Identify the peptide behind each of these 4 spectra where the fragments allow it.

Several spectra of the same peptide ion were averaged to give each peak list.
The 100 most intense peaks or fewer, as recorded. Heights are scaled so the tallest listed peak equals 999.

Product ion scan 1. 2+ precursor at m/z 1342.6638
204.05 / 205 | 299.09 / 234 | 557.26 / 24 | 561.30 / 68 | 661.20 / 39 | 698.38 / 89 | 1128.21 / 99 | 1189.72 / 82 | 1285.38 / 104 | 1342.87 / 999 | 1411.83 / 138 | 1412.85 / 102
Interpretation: DNSLKPADYEGGTFTVSNLGGPFGIK, uncertain, 60%
Identified fragments: {"561.30": "y5", "698.38": "a7", "1128.21": "y22++", "1189.72": "y12", "1285.38": "y25++"}

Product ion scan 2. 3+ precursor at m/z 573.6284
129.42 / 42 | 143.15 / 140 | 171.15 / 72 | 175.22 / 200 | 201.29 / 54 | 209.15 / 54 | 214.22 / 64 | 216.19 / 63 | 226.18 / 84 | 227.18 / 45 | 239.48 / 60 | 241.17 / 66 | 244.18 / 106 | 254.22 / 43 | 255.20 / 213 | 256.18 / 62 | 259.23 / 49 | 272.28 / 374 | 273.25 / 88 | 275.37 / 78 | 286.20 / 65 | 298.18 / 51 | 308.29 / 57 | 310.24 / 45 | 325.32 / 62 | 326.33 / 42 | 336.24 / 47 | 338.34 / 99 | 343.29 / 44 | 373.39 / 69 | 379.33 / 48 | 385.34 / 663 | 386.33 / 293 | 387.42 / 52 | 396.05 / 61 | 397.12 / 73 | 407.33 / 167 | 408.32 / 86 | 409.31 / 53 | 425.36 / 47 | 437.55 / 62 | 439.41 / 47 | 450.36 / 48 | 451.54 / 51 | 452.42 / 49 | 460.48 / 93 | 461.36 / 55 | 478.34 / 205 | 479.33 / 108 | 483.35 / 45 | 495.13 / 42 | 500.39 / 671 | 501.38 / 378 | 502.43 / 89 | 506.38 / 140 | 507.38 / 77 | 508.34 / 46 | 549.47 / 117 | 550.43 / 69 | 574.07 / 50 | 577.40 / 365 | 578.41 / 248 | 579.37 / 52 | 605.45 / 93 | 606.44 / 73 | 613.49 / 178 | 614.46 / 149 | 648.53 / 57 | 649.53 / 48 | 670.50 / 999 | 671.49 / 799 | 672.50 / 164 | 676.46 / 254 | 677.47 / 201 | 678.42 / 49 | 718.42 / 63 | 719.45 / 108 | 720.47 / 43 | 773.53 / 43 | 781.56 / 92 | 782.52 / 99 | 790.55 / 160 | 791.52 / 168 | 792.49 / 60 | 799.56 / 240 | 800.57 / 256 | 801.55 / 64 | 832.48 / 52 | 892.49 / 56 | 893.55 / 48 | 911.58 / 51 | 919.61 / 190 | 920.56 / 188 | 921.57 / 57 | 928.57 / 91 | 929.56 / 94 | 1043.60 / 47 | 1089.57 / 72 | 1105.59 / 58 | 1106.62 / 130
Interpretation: APTHAVVN(deam)EEGLDLPR, secure, 99%
Order taken from the database: A1-H4
Identified fragments: {"175.22": "y1", "254.22": "y2-H2O", "255.20": "y2-NH3", "272.28": "y2", "385.34": "y3", "407.33": "b4", "478.34": "b5", "500.39": "y4", "577.40": "b6", "613.49": "y5", "670.50": "y6", "676.46": "b7", "781.56": "y7-H2O", "782.52": "y7-NH3", "791.52": "b8", "792.49": "b8 iso1", "799.56": "y7", "928.57": "y8", "1043.60": "y9", "1106.62": "b11"}

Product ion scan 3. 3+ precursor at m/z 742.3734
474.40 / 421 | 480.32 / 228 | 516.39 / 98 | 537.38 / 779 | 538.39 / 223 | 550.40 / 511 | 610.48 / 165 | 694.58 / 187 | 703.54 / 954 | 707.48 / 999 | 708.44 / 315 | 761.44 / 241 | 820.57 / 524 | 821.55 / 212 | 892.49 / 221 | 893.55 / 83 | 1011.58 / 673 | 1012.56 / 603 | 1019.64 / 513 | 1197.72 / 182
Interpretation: DAVGHGTHTASTAAGALVAGASFR, probable, 90%
Order taken from the database: D1-A10, S11-A13, A14-A16, V18-A19, G20-R24
Identified fragments: {"474.40": "b10++", "480.32": "y4 or b5", "537.38": "y5", "538.39": "y5 iso1", "610.48": "a7", "694.58": "b16-H2O++", "703.54": "b16++", "707.48": "y7", "708.44": "y7 iso1", "820.57": "y8", "821.55": "y8 iso1", "1019.64": "y11"}

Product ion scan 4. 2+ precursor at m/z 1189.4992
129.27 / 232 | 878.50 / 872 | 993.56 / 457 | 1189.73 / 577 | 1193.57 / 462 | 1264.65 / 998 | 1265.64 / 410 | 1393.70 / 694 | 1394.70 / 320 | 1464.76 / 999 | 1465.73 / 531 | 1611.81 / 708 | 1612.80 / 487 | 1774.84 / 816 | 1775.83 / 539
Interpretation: C(cam)TADGVYFAEAEADC(cam)SLEDVR, probable, 90%
Order taken from the database: C1-V6, E12-A13, C15-R21
Identified fragments: {"878.50": "y7", "993.56": "y8", "1193.57": "y10", "1264.65": "y11", "1265.64": "y11 iso1", "1393.70": "y12", "1394.70": "y12 iso1", "1464.76": "y13", "1465.73": "y13 iso1", "1611.81": "y14", "1612.80": "y14 iso1", "1774.84": "y15", "1775.83": "y15 iso1"}

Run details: Biological source: Zea mays. Fragment ions were generated by HCD. Expect fragment mass errors of up to 0.5 m/z.